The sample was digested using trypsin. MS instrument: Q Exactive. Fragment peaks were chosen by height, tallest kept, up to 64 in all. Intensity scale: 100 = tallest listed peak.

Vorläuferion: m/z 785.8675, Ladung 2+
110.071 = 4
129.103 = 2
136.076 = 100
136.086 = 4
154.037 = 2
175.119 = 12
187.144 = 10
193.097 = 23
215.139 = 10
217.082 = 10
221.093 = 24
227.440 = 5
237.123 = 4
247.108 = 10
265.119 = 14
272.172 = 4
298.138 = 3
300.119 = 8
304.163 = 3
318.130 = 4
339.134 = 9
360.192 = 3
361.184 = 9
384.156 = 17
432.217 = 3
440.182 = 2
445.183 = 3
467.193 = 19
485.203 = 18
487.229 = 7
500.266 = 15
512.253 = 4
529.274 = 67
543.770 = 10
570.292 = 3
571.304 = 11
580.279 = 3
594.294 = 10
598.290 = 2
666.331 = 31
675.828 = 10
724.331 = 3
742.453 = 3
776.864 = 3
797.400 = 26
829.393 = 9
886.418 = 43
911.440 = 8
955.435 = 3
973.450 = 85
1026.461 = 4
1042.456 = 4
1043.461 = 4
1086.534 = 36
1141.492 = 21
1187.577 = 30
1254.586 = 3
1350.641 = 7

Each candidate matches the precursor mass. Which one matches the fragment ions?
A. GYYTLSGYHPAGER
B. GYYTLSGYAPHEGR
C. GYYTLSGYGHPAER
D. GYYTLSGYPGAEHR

Choose A, GYYTLSGYHPAGER. Counting the matched b and y ions gives 21 for A, 17 for B, 17 for C and 17 for D.

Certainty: 99%
Assigned peaks: y1 (175.119), y2 (304.163), y3 (361.184), y4 (432.217), y5 (529.274), y6 (666.331), y7 (829.393), y8 (886.418), y9 (973.450), y9²⁺ (487.229), y10 (1086.534), y10²⁺ (543.770), y11 (1187.577), y11²⁺ (594.294), y12 (1350.641), y12²⁺ (675.828), b2 (221.093), b3 (384.156), b4 (485.203), b5 (598.290), b9 (1042.456), y9-H2O (955.435), b4-H2O (467.193), b5-H2O (580.279), b7-H2O (724.331), a2 (193.097), a5 (570.292), precursor-H2O²⁺ (776.864), internal-TL-CO (187.144), internal-TL (215.139), internal-YT-CO (237.123), internal-YT-H2O (247.108), internal-YT (265.119), internal-SGYH (445.183), H immonium (110.071), Y immonium (136.076), b9 13C (1043.461)